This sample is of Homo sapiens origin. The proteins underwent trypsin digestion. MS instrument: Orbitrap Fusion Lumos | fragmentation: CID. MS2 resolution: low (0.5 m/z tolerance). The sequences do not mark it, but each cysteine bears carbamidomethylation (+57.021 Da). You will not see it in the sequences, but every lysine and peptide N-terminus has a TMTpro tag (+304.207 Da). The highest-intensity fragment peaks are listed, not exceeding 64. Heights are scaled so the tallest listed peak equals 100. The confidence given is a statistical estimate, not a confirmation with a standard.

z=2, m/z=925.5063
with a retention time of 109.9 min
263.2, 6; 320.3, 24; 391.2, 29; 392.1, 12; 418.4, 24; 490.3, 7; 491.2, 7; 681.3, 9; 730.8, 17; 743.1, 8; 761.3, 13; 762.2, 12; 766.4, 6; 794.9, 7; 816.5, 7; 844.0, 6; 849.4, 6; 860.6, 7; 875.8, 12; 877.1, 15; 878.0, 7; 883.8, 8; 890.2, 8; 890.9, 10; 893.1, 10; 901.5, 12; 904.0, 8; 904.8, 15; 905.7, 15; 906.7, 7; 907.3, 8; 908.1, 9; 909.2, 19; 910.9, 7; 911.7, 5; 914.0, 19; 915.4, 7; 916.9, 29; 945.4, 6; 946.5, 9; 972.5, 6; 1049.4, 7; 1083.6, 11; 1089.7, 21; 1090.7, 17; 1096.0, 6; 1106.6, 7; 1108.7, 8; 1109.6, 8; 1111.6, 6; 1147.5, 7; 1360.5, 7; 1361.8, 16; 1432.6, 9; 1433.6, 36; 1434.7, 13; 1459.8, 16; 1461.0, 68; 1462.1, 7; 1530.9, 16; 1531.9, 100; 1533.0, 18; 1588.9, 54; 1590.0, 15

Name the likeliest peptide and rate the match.
IPNIYAIGDVVAGPM[Oxidation]
Estimated confidence: firm

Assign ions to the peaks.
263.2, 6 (y2); 320.3, 24 (y3); 391.2, 29 (y4); 392.1, 12 (unknown); 418.4, 24 (b1); 490.3, 7 (y5); 491.2, 7 (unknown); 681.3, 9 (unknown); 730.8, 17 (unknown); 743.1, 8 (unknown); 761.3, 13 (y8); 762.2, 12 (unknown); 766.4, 6 (unknown); 794.9, 7 (unknown); 816.5, 7 (unknown); 844.0, 6 (unknown); 849.4, 6 (unknown); 860.6, 7 (unknown); 875.8, 12 (unknown); 877.1, 15 (unknown); 878.0, 7 (unknown); 883.8, 8 (unknown); 890.2, 8 (unknown); 890.9, 10 (unknown); 893.1, 10 (unknown); 901.5, 12 (unknown); 904.0, 8 (unknown); 904.8, 15 (unknown); 905.7, 15 (b5); 906.7, 7 (b5 isotope); 907.3, 8 (unknown); 908.1, 9 (unknown); 909.2, 19 (unknown); 910.9, 7 (unknown); 911.7, 5 (unknown); 914.0, 19 (unknown); 915.4, 7 (unknown); 916.9, 29 (unknown); 945.4, 6 (y10); 946.5, 9 (unknown); 972.5, 6 (unknown); 1049.4, 7 (unknown); 1083.6, 11 (unknown); 1089.7, 21 (b7); 1090.7, 17 (b7 isotope); 1096.0, 6 (unknown); 1106.6, 7 (unknown); 1108.7, 8 (y11); 1109.6, 8 (unknown); 1111.6, 6 (unknown); 1147.5, 7 (unknown); 1360.5, 7 (unknown); 1361.8, 16 (unknown); 1432.6, 9 (y14); 1433.6, 36 (unknown); 1434.7, 13 (unknown); 1459.8, 16 (b11); 1461.0, 68 (unknown); 1462.1, 7 (unknown); 1530.9, 16 (b12); 1531.9, 100 (unknown); 1533.0, 18 (unknown); 1588.9, 54 (unknown); 1590.0, 15 (unknown)

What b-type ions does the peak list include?
b1, b5, b7, b11 and b12.

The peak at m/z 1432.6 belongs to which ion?
The peak at m/z 1432.6 is the ion y14, which here means the last 14 residues (PNIYAIGDVVAGPM), charge 1+.

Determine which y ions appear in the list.
y2, y3, y4, y5, y8, y10, y11 and y14.